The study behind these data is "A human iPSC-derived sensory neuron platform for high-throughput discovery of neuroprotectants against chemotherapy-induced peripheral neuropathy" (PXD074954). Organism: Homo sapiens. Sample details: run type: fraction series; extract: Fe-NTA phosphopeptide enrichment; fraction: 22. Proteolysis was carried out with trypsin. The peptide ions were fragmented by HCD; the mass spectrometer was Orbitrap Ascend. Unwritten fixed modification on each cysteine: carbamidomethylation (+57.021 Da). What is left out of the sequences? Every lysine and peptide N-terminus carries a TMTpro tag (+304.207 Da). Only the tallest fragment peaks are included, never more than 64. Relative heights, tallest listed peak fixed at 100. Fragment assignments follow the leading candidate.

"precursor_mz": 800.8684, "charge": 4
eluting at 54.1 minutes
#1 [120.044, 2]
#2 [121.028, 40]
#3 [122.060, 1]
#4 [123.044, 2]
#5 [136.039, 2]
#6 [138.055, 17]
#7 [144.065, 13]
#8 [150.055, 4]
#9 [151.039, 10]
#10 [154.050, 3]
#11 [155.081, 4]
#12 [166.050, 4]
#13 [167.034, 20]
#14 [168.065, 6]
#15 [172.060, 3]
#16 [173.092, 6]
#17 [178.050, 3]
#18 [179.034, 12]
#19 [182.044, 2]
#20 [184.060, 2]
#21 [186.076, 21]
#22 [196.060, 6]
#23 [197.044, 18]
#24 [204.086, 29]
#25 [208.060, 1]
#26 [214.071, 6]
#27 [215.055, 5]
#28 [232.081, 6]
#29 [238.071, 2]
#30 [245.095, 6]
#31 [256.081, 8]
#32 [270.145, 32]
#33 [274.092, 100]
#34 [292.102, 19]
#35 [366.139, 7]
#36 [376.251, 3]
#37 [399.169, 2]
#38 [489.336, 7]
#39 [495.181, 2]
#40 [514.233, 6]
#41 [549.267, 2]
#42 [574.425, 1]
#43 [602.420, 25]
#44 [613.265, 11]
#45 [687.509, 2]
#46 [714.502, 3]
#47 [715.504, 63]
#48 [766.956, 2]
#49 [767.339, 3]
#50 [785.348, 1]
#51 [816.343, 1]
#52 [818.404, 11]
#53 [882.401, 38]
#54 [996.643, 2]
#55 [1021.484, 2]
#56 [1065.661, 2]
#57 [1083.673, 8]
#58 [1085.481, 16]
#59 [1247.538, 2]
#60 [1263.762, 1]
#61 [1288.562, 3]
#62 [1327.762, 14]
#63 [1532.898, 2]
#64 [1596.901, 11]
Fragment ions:
- NeuAc-H2O oxonium, 274.09
- b4, 715.50
- y9, 882.40
- y3, 270.15
- HexNAc oxonium, 204.09
- b3, 602.42
- HexNAc-H2O oxonium, 186.08
- NeuAc oxonium, 292.10
- HexNAc fragment oxonium, 138.06
- b10, 1327.76
- HexNAc fragment oxonium, 144.07
- Y0, 1596.90
- y9-CH4SO, 818.40
- internal PPSSPM[+15.9949], 613.27
- b8, 1083.67
- HexHexNAc oxonium, 366.14
- b2, 489.34
- y2, 173.09
- HexNAc-2H2O oxonium, 168.07
- y5, 514.23
- internal PM[+15.9949], 245.10
- y2-H2O, 155.08
- b1, 376.25
- y8-H2O, 767.34
- a4, 687.51
- b7, 996.64
- b8-H2O, 1065.66
- y4-H2O, 399.17
- a3, 574.43
- y8, 785.35
- b10-CH4SO, 1263.76
ID: ALLIPPSSPM[+15.9949]PGP and O-linked sugar of composition HexNAc2Hex2NeuAc3 (+1603.551 Da), position not fixed by the fragments (very likely, 90%)